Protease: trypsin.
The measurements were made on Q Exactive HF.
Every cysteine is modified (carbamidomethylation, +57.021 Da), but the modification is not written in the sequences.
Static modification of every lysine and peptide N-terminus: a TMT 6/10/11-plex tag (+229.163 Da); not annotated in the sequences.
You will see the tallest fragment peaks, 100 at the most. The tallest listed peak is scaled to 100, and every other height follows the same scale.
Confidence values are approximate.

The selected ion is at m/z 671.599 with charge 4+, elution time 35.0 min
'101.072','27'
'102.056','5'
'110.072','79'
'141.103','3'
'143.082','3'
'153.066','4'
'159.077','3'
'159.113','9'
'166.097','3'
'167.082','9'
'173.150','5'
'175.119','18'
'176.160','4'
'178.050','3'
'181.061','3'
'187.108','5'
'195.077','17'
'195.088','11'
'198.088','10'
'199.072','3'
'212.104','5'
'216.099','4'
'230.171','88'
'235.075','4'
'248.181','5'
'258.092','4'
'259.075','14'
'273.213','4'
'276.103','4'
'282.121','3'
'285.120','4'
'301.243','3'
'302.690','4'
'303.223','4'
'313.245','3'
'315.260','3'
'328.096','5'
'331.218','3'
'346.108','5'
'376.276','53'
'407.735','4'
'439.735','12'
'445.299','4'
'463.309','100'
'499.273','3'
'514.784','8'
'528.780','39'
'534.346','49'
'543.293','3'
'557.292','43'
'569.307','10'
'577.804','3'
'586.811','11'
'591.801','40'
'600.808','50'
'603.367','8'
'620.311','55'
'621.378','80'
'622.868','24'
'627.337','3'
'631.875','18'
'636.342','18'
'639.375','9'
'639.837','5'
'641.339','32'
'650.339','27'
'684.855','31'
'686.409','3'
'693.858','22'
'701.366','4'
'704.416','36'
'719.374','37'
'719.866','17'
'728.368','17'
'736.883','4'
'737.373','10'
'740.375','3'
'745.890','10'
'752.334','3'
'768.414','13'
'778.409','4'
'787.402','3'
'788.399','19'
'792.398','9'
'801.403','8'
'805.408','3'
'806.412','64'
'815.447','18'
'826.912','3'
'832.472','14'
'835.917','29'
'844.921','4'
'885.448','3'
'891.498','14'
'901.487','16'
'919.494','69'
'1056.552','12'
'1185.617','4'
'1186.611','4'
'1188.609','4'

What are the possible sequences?
TSSDVSLHGSVSSQSVQM[+15.9949]SASK, secure

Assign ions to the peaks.
y1 at 376.276 | y2 at 463.309 | y3 at 534.346 | y4 at 621.378 | y5 at 768.414 | b1 at 331.218 | b4 at 620.311 | b5 at 719.374 | b6 at 806.412 | b7 at 919.494 | b8 at 1056.552 | b8^2+ at 528.780 | b9^2+ at 557.292 | b10^2+ at 600.808 | b11^2+ at 650.339 | b12^2+ at 693.858 | b13^2+ at 737.373 | b14^2+ at 801.403 | b15^2+ at 844.921 | y2-H2O at 445.299 | y4-H2O at 603.367 | y5-CH4SO at 704.416 | y6-CH4SO at 832.472 | y6-H2O^2+ at 439.735 | y14-H2O^2+ at 805.408 | b5-H2O at 701.366 | b6-H2O at 788.399 | b7-H2O at 901.487 | b10-H2O^2+ at 591.801 | b11-H2O^2+ at 641.339 | b12-H2O^2+ at 684.855 | b13-H2O^2+ at 728.368 | b14-H2O^2+ at 792.398 | b15-H2O^2+ at 835.917 | b16-H2O^2+ at 885.448 | a1 at 303.223 | a7 at 891.498 | internal-SA at 159.077 | internal-VS-CO at 159.113 | internal-VS at 187.108 | internal-HG at 195.088 | internal-SQ-H2O at 198.088 | internal-SQ at 216.099 | internal-M[+15.9949]S at 235.075 | internal-QM[+15.9949] at 276.103 | internal-HGS at 282.121 | imm. Q at 101.072 | imm. H at 110.072 | intact tag at 230.171

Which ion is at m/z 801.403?
The ion b14^2+ gives the peak at m/z 801.403; it corresponds to the first 14 residues (TSSDVSLHGSVSSQ), charge 2+.

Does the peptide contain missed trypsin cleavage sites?
It has none.

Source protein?
Titin (Ttn, A2ASS6), residues 35027 to 35048.